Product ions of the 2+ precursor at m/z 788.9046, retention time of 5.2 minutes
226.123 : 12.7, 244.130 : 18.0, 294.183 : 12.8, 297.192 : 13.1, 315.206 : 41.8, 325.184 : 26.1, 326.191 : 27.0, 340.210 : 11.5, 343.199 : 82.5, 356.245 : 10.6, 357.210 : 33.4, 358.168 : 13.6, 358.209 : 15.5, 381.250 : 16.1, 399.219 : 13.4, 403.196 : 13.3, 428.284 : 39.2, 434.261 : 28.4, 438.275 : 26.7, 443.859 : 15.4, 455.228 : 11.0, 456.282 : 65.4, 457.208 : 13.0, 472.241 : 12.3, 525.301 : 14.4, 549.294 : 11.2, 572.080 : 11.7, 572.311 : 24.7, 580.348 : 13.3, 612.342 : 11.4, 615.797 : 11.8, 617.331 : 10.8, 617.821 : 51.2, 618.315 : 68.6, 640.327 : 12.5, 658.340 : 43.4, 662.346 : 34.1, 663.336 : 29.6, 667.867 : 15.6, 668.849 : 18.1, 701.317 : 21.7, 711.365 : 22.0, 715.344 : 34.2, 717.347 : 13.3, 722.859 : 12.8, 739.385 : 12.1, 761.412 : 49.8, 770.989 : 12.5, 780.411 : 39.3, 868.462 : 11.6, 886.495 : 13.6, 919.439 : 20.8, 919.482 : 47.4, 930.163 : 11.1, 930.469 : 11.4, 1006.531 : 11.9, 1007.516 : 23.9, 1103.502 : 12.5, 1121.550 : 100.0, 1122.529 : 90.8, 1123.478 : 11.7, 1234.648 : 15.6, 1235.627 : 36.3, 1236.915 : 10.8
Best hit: VGSVLN(deam)SGTVNNSSIK
Reliability: 75%
Precursor neutral mass: 1575.795 Da
Peak annotations: 226.123 -> b3-H2O, 244.130 -> b3, 315.206 -> a4, 325.184 -> b4-H2O, 343.199 -> b4, 428.284 -> a5, 434.261 -> y4, 438.275 -> b5-H2O, 456.282 -> b5, 617.821 -> y12++, 640.327 -> b7-H2O, 658.340 -> b7, 662.346 -> y6, 739.385 -> y15++, 761.412 -> y7, 780.411 -> precursor-NH3++, 919.482 -> y9, 1006.531 -> y10, 1121.550 -> y11, 1234.648 -> y12

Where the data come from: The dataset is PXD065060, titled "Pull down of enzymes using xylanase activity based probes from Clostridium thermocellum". Organism: Acetivibrio thermocellus DSM 2360. Sample details: strain: DSM 2360; material: secretome; medium: MTC medium with cellobiose. Digestion of the proteins employed trypsin. The instrument in this experiment was timsTOF HT.